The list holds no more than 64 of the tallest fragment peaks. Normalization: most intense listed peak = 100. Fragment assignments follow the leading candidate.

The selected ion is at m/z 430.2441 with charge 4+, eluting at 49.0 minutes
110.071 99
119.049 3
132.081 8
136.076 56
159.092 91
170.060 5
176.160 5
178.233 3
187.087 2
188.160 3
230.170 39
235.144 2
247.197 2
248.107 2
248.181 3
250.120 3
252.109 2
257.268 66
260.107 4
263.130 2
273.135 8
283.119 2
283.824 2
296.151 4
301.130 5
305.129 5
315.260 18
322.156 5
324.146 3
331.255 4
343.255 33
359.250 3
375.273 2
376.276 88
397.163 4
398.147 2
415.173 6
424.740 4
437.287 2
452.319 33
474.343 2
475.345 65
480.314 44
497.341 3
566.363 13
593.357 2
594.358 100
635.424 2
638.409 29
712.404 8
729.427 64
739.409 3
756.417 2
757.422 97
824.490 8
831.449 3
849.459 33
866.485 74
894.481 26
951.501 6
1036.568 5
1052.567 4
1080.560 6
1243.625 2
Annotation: 376.276: y1+ +K(tmt), 475.345: y2+ +V, 638.409: y3+ +Y, 824.490: y4+ +W, 343.255: b1+ +(tmt)-L, 480.314: b2+ +H, 594.358: b3+ +N, 757.422: b4+ +Y, 894.481: b5+ +H, 1080.560: b6+ +W, 1243.625: b7+ +Y, 359.250: y1-NH3+, 739.409: b4-H2O+, 315.260: a1+, 452.319: a2+, 566.363: a3+, 729.427: a4+, 866.485: a5+, 1052.567: a6+, 252.109: int(HN), 273.135: int(YH-CO), 296.151: int(HW-CO), 301.130: int(YH), 324.146: int(HW), 415.173: int(HNY), 110.071: immonium H, 136.076: immonium Y, 159.092: immonium W, 230.170: tag ion
Top hit: (tmt)-LHNYHWYVK(tmt)
Est. probability: 99%
Theoretical neutral mass: 1716.9506 Da; Precursor mass error: -1.9 ppm; Matched intensity: 83%; Cleavages seen: 8 of 8; Taxon: Bacillus subtilis

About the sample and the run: Biological source: Bacillus subtilis PY79. Recorded for this sample: strain: PY79; material: mature spores; extract: high pH reversed-phase peptide fraction; fraction: 7. Digestion of the proteins employed trypsin. Spectra were acquired on Orbitrap Fusion.